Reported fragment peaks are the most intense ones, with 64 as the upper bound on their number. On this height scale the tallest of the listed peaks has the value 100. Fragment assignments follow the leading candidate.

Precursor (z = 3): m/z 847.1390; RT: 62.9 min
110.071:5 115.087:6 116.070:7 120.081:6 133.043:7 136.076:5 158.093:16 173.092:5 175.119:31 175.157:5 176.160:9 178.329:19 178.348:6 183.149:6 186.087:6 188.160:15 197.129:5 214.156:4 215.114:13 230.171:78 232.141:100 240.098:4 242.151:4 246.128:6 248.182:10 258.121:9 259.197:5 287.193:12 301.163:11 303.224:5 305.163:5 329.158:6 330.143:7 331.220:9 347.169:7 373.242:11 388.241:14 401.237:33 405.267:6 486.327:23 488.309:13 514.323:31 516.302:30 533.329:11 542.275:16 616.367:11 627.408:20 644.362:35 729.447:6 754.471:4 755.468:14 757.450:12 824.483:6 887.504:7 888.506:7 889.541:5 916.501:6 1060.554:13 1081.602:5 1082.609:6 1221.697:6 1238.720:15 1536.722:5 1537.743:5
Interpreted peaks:
- y1, 175.119
- y4, 542.275
- y8, 1238.720
- b1, 331.220
- b2, 388.241
- b3, 516.302
- b4, 644.362
- b5, 757.450
- b8, 1060.554
- y1-NH3, 158.093
- y2-NH3, 305.163
- y8-NH3, 1221.697
- a1, 303.224
- a3, 488.309
- a4, 616.367
- a5, 729.447
- int(PIK(+229.16)EG), 754.471
- imm(F), 120.081
- imm(Y), 136.076
- whole tag, 230.171
Call: (+229.16)-TGQQLTSDQLPIK(+229.16)EGYFR
Certainty: confident, 99%
Alternative assignments: none
Molecular formula: C108[13C]8H185N27[15N]2O34 | Precursor mass error: +4.1 ppm | Intensity explained: 40% | Source protein: Target of Nesh-SH3 (ABI3BP, Q7Z7G0) | Position in protein: 1017-1034 | Neutral mass: 2538.395 Da

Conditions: The sample originates from Homo sapiens. Sample conditions: material: lower extremity artery. Digested with trypsin. Acquisition: HCD on TripleTOF 5600.